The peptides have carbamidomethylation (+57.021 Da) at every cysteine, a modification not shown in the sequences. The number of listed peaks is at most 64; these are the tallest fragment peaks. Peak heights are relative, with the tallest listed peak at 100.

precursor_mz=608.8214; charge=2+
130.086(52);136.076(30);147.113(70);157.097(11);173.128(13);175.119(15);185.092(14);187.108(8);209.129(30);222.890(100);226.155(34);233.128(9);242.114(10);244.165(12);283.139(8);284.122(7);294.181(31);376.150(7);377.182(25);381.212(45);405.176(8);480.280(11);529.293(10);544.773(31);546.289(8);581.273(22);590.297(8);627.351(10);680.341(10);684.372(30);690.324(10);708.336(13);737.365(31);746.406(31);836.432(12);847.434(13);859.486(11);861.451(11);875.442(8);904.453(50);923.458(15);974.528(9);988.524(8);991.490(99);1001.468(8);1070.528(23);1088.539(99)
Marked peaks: 147.113 = y1 +K, 294.181 = y2 +F, 381.212 = y3 +S, 480.280 = y4 +V, 627.351 = y5 +F, 684.372 = y6 +G, 847.434 = y7 +Y, 904.453 = y8 +G, 991.490 = y9 +S, 1088.539 = y10 +P, 544.773 = y10++, 226.155 = b2 +KP, 590.297 = b6, 737.365 = b7 +F, 836.432 = b8 +V, 923.458 = b9 +S, 1070.528 = b10 +F, 130.086 = y1-NH3, 209.129 = b2-NH3, 157.097 = internal-PS-CO, 185.092 = internal-PS, 187.108 = internal-VS, 242.114 = internal-PSG, 405.176 = internal-PSGY, 136.076 = imm Y
Potential peptides: {"KPSGYGFVSFK": "99%"}
PTMs: none; Mass error: -0.5 ppm; Explained intensity: 69%; Taxon: Cajanus cajan; Precursor neutral mass: 1215.628 Da; Order taken from the database: none

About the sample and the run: This one is from Cajanus cajan. The sample: material: leaf. Digested with trypsin. Note that the instrument was Q Exactive HF.